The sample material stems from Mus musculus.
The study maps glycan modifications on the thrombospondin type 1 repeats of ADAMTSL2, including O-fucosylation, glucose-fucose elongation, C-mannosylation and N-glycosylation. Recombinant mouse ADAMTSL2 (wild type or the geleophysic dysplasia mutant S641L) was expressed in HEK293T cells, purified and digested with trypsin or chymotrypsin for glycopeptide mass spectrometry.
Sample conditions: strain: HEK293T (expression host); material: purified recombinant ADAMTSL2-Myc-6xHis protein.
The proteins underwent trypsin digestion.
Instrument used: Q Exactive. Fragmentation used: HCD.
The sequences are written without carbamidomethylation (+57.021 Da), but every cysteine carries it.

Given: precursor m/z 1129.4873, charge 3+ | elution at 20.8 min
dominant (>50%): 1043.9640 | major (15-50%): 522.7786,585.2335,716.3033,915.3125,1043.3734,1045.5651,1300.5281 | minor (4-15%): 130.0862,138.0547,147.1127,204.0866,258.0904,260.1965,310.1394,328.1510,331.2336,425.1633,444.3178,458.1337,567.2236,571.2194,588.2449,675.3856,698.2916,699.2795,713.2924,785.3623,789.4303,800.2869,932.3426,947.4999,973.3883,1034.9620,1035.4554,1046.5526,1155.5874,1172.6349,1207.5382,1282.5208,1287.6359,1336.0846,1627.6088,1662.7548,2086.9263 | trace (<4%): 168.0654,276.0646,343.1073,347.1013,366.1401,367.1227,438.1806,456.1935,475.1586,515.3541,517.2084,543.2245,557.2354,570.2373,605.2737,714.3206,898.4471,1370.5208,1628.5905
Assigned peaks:
| m/z | ion |
|---|---|
| 147.1127 | y1 +K |
| 260.1965 | y2 +I |
| 331.2336 | y3 +A |
| 444.3178 | y4 +L |
| 515.3541 | y5 +A |
| 675.3856 | y6 +C |
| 789.4303 | y7 +N |
| 947.4999 | y9 +GT |
| 522.7786 | y10^2 +P |
| 1287.6359 | y12 +DQ |
| 1662.7548 | y15 +SCQ |
| 2086.9263 | y19 |
| 1043.9640 | y19^2 |
| 1207.5382 | y22^2 +PTE |
| 1336.0846 | y24^2 +PC |
| 475.1586 | b4 |
| 588.2449 | b5 +L |
| 716.3033 | b6 +Q |
| 973.3883 | b8 +PC |
| 1300.5281 | b11 +PTE |
| 130.0862 | y1-17 |
| 1155.5874 | y11-17 |
| 1034.9620 | y19-18^2 |
| 1035.4554 | y19-17^2 |
| 343.1073 | b3-17 |
| 458.1337 | b4-17 |
| 570.2373 | b5-18 |
| 571.2194 | b5-17 |
| 698.2916 | b6-18 |
| 699.2795 | b6-17 |
| 1282.5208 | b11-18 |
| 258.0904 | int PC |
| 276.0646 | int CD |
| 310.1394 | int PPD |
| 328.1510 | int PTE |
| 347.1013 | int ACD |
| 425.1633 | int PPDD |
| 456.1935 | int PCPT |
| 517.2084 | int CDLQ |
| 585.2335 | int PCPTE |
Peptide matches:
* QACDLQPCPTEPPDDSCQDQPGTNCALAIK [99%]
PTMs: only the fixed ones
Molecular formula: C136H216N40O53S4
Monoisotopic mass: 3385.4319 Da
Precursor error: +2.4 ppm
Share of listed intensity explained: 71%
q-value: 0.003
Protein: ADAMTS-like protein 2 (Adamtsl2, Q7TSK7)
Measured neutral mass: 3385.440 Da